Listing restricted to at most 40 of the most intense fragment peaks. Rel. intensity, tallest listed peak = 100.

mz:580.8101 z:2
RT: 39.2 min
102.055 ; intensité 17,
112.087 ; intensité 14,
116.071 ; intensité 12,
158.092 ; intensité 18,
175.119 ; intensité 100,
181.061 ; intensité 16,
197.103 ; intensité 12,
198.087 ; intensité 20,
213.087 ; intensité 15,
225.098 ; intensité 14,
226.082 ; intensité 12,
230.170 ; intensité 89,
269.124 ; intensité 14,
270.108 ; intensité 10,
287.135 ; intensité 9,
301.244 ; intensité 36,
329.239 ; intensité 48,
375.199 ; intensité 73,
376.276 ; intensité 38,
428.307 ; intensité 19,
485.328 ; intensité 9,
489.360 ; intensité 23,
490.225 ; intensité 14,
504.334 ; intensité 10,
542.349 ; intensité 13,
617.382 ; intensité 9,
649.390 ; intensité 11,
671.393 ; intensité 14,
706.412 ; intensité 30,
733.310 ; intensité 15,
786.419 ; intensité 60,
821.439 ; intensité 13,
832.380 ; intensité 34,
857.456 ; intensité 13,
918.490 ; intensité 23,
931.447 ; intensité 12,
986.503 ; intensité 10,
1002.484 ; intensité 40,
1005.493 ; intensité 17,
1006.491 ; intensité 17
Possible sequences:
  (+229.16)-VGREDAER (confidence 0.90)
Modified residues: a TMT 6/10/11-plex tag on the N-terminus
Intensity explained: 58%
Cleavages seen: 6 of 7
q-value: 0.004
From protein: Kinesin-like protein KIF1A (Kif1a, P33173)
Location: 518-525
Protein's organism: Mus musculus
Fragment assignments: 102.055 imm. E, 112.087 imm. R-NH3, 158.092 y1-NH3, 175.119 y1, 230.170 cleaved tag, 287.135 y2-NH3, 301.244 a1, 329.239 b1, 375.199 y3, 490.225 y4, 542.349 b3, 671.393 b4, 786.419 b5, 832.380 y7, 857.456 b6, 986.503 b7

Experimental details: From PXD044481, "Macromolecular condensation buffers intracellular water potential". Source species: Mus musculus. The sample: material: primary lung fibroblasts; tmt channels: control, hypoosmotic, hyperosmotic, low temperature, high temperature (duplicates) mixed in one run. Digestion: trypsin. Instrument and fragmentation method: Q Exactive, HCD.